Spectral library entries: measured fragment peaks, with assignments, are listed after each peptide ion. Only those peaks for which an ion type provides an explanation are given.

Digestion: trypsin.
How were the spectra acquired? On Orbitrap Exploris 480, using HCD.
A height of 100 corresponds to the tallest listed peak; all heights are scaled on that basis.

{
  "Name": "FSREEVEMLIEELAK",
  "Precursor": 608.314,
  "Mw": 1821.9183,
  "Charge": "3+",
  "mz_values": [120.0807, 129.1025, 130.0865, 147.1131, 199.1803, 201.1237, 215.1403, 217.1373, 218.1498, 227.1740, 229.1190, 233.0973, 243.1345, 245.1319, 259.0930, 261.0903, 325.1510, 331.2332, 354.1648, 372.1777, 374.6855, 391.2068, 439.2053, 442.2629, 443.2148, 460.2763, 487.2581, 502.2274, 504.7247, 520.2517, 571.3101, 589.3195, 621.2995, 649.2948, 702.4023, 720.3723, 748.3617, 815.4885, 849.4142, 877.4047, 946.5270, 980.4454, 1008.4457, 1075.5682, 1121.5276],
  "intensity_values": [29, 9, 6, 13, 10, 4, 5, 14, 21, 5, 7, 4, 14, 5, 10, 4, 6, 16, 6, 29, 4, 3, 4, 4, 7, 15, 3, 6, 5, 6, 7, 53, 12, 43, 80, 10, 33, 43, 19, 100, 21, 15, 54, 4, 21],
  "assignment": ["immonium F", "y1-H2O", "y1-NH3", "y1", "int(LI-CO)", "y2-NH3", "int(IE-CO)", "int(ML-CO)", "y2", "int(LI)", "int(EV)", "int(EM-CO)", "int(IE)", "int(ML)", "int(EE)", "int(EM)", "b5++", "y3", "int(IEE-H2O)", "int(IEE)", "b6++", "b3", "b7++", "y4-H2O", "int(EELA)", "y4", "int(EMLI)", "int(SREE)", "b8++", "b4", "y5-H2O", "y5", "a5", "b5", "y6", "a6", "b6", "y7", "a7", "b7", "y8", "a8", "b8", "y9", "b9"]
}
Posterior probability: 99%

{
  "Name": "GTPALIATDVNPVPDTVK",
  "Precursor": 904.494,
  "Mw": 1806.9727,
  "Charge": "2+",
  "mz_values": [147.1129, 238.1186, 282.1809, 327.1665, 412.2569, 422.2397, 440.2502, 535.3226, 559.3090, 606.3616, 755.4302, 869.4731, 968.5411, 1083.5643, 1184.6160, 1255.6512, 1368.7379, 1481.8256],
  "intensity_values": [9, 9, 45, 25, 9, 24, 29, 17, 100, 9, 46, 21, 16, 17, 38, 72, 42, 10],
  "assignment": ["y1", "b3-H2O", "int(PAL)", "b4", "a5", "b5-H2O", "b5", "b6-H2O", "y5", "b7-H2O", "y7", "y8", "y9", "y10", "y11", "y12", "y13", "y14"]
}
Posterior probability: 99%

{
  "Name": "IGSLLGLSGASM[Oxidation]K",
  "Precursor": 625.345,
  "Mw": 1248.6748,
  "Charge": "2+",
  "mz_values": [129.1022, 130.0865, 143.1178, 147.1132, 171.1130, 173.1286, 199.1806, 201.1231, 227.1754, 230.1500, 240.1304, 258.1446, 294.1469, 317.1837, 343.2343, 353.2177, 371.2295, 381.1805, 445.2421, 532.2734, 540.2964, 596.2706, 645.3571, 702.3788, 709.3545, 766.3762, 815.4627, 879.4597, 992.5489, 1072.6036, 1136.5944],
  "intensity_values": [27, 8, 11, 15, 41, 20, 15, 20, 11, 10, 54, 76, 11, 9, 28, 30, 29, 19, 12, 27, 98, 38, 14, 83, 13, 100, 41, 45, 10, 16, 19],
  "assignment": ["y1-H2O", "y1-NH3", "a2", "y1", "b2", "int(SL-CO)", "int(LL-CO)", "int(SL)", "int(LL)", "a3", "b3-H2O", "b3", "y2", "y3-CH4SO", "a4", "b4-H2O", "b4", "y3", "y5-CH4SO", "y6-CH4SO", "y11++", "y6", "y7-CH4SO", "y8-CH4SO", "y7", "y8", "y9-CH4SO", "y9", "y10", "y12-CH4SO", "y12"]
}
Posterior probability: 99%

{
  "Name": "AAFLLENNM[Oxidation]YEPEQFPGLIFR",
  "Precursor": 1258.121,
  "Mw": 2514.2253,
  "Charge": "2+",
  "mz_values": [120.0805, 175.1188, 199.1801, 219.1122, 227.1749, 233.1643, 243.1333, 245.1278, 261.1590, 262.0853, 290.1492, 322.1866, 332.1964, 355.1607, 374.2433, 375.2385, 376.1269, 403.2331, 435.2705, 445.2802, 488.3242, 516.3166, 548.3546, 605.3759, 617.3644, 645.3607, 685.4034, 702.4288, 759.4094, 849.4985, 856.4192, 873.4504, 960.5381, 977.5565, 1003.4551, 1020.4811, 1106.5999, 1186.6273, 1203.6504, 1295.5618, 1314.6793, 1332.6927, 1495.7578, 1578.7930, 1642.7958, 1692.8457, 1756.8445, 1806.8865, 1870.8820, 1935.9211, 1999.9266],
  "intensity_values": [40, 14, 3, 3, 3, 5, 3, 10, 6, 2, 42, 17, 6, 3, 2, 11, 4, 23, 12, 3, 5, 7, 2, 5, 2, 5, 4, 68, 2, 22, 4, 3, 3, 13, 4, 4, 3, 5, 100, 2, 3, 22, 18, 6, 4, 5, 4, 7, 4, 4, 3],
  "assignment": ["immonium F", "y1", "int(LL-CO)", "int(AF)", "int(LL)", "int(FL-CO)", "int(LE)", "int(FP)", "int(FL)", "int(NM[Oxidation])", "b3", "y2", "int(AFL)", "int(PEQ)", "int(FLL)", "a4", "int(NNM[Oxidation])", "b4", "y3", "int(AFLL)", "a5", "b5", "y4", "y5", "a6", "b6", "y6-NH3", "y6", "b7", "y7", "b8-NH3", "b8", "y8-NH3", "y8", "b9-NH3", "b9", "y9", "y10-NH3", "y10", "b11-NH3", "y11-H2O", "y11", "y12", "y13-CH4SO", "y13", "y14-CH4SO", "y14", "y15-CH4SO", "y15", "y16-CH4SO", "y16"]
}
Posterior probability: 99%